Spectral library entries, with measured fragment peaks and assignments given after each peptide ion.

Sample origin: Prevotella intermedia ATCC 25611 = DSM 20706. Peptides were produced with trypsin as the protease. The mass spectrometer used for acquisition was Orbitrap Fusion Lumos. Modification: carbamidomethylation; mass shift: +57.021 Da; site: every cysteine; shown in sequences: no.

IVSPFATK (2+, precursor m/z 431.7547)
[74.0596]=8 immonium T
[84.0804]=6 immonium K-NH3
[86.0960]=100 immonium L/I
[99.4503]=3
[104.4937]=3
[107.1064]=3
[110.4897]=4
[120.0804]=17 immonium F
[129.1019]=16 y1-H2O
[130.0857]=7 y1-NH3
[131.7965]=3
[147.1126]=8 y1
[148.7110]=3
[166.0861]=8
[167.5595]=4
[175.1184]=5
[178.2467]=10
[181.0607]=7
[185.0917]=8 internal-SP
[185.1645]=92 a2
[199.0713]=5
[213.1595]=24 b2
[218.1493]=5
[245.1279]=6 internal-PF
[248.1604]=13 y2
[256.3576]=4
[264.0973]=7
[282.1084]=4
[285.7737]=3
[294.7954]=3
[300.1190]=9
[304.9093]=3
[314.1494]=7 internal-SPF-H2O
[316.1660]=6 internal-PFA
[319.1975]=19 y3
[332.1606]=17 internal-SPF
[362.2035]=6
[403.1972]=11 internal-SPFA
[417.2134]=5 internal-PFAT
[466.2667]=5 y4
[486.2369]=5
[504.2454]=9
[563.3184]=28 y5
[614.3092]=6
[632.3381]=10 y6-H2O
[650.3510]=67 y6
[679.9883]=4
[699.4052]=5
[702.7734]=3
[731.4102]=8 y7-H2O
[749.4186]=18 y7
[763.4019]=6
Certainty: secure, 99%